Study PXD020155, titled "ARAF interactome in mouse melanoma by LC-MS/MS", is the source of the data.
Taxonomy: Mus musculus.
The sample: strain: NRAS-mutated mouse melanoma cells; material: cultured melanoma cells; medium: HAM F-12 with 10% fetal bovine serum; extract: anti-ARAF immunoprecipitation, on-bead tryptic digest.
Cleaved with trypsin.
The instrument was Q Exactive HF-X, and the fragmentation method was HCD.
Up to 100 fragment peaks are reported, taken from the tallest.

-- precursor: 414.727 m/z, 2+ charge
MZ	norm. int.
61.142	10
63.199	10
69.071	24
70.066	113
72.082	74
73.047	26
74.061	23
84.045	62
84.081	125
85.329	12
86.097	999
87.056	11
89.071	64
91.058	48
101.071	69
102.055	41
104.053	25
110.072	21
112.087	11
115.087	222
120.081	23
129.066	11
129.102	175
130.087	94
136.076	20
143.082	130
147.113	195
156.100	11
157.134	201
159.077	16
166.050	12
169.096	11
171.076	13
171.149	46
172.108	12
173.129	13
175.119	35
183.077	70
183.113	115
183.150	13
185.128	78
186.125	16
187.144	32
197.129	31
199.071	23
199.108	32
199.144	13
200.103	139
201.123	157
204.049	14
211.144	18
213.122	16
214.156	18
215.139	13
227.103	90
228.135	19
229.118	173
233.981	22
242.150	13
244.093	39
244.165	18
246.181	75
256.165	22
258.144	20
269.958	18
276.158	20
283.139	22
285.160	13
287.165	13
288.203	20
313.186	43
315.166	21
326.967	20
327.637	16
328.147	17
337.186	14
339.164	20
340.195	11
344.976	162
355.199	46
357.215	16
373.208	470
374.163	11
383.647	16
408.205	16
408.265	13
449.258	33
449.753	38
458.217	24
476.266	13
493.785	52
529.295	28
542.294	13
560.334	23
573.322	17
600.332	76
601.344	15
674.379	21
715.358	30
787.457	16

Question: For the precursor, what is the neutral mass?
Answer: A neutral mass of 827.439 Da follows from (m/z − 1.00728) × 2.

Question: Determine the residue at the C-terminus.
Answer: K (lysine).

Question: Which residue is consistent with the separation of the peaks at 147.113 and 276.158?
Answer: Gap of 129.045 observed, consistent with residue mass 129.043 for glutamate (E).

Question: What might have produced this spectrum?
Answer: LDAGVPEK
ID confidence: 99%
Could also be: nothing close

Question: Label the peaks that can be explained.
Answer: immonium P = 70.07; immonium V = 72.08; immonium E-H2O = 84.05; immonium K-NH3 = 84.08; immonium L/I = 86.10; internal AG-CO = 101.07; immonium E = 102.06; internal AG = 129.07; y1-H2O = 129.10; y1-NH3 = 130.09; y1 = 147.11; internal VP = 197.13; internal PE-CO = 199.11; a2 = 201.12; internal PE = 227.10; internal AGV = 228.14; b2 = 229.12; internal DAG = 244.09; y2-H2O = 258.14; y2 = 276.16; b4-H2O = 339.16; y3-H2O = 355.20; y3 = 373.21; y5 = 529.30; y6 = 600.33; y7 = 715.36

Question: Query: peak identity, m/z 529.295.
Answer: m/z: 529.295 | Ion: y5 | Description: the last 5 residues (GVPEK), charge 1+

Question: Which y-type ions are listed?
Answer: y1, y2, y3, y5, y6 and y7.

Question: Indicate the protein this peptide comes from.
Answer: PAN2-PAN3 deadenylation complex subunit Pan3 (Pan3, Q640Q5), residues 842 to 849.

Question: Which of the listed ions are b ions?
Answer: b2.